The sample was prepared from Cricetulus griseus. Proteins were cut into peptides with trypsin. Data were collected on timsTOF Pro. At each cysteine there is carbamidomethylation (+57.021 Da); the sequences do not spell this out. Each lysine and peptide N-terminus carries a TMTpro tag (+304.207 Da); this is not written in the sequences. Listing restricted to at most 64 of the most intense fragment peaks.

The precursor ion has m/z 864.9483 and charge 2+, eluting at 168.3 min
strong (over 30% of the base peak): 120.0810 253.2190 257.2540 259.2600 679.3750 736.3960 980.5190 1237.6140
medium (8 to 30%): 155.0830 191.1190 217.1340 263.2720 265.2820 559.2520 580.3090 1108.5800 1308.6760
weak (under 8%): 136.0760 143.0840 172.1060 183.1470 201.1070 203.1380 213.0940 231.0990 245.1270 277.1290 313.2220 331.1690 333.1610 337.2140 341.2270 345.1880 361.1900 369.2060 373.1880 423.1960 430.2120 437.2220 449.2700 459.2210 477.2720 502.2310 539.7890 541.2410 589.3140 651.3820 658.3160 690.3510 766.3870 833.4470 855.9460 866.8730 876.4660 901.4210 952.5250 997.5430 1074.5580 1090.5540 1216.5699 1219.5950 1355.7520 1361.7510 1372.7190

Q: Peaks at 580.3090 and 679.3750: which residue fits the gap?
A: A residue mass of 99.0684, that of valine (V), matches the observed gap of 99.0660.

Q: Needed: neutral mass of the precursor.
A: Multiplying (m/z − 1.00728) by 2 gives a neutral mass of 1727.882 Da.

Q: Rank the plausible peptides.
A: GSMVGPFQEAAFAL, 0.99

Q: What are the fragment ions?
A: 203.1380 -> y2+, 449.2700 -> b2+, 580.3090 -> b3+, 679.3750 -> b4+, 736.3960 -> b5+, 833.4470 -> b6+, 980.5190 -> b7+, 1108.5800 -> b8+, 1237.6140 -> b9+, 1308.6760 -> b10+, 1090.5540 -> b8-H2O+, 1219.5950 -> b9-H2O+, 651.3820 -> a4+, 952.5250 -> a7+, 855.9460 -> precursor-H2O++, 155.0830 -> internal GP, 217.1340 -> internal PF-CO, 245.1270 -> internal PF, 373.1880 -> internal PFQ, 502.2310 -> internal PFQE, 120.0810 -> imm. F

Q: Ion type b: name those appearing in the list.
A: b2, b3, b4, b5, b6, b7, b8, b9 and b10.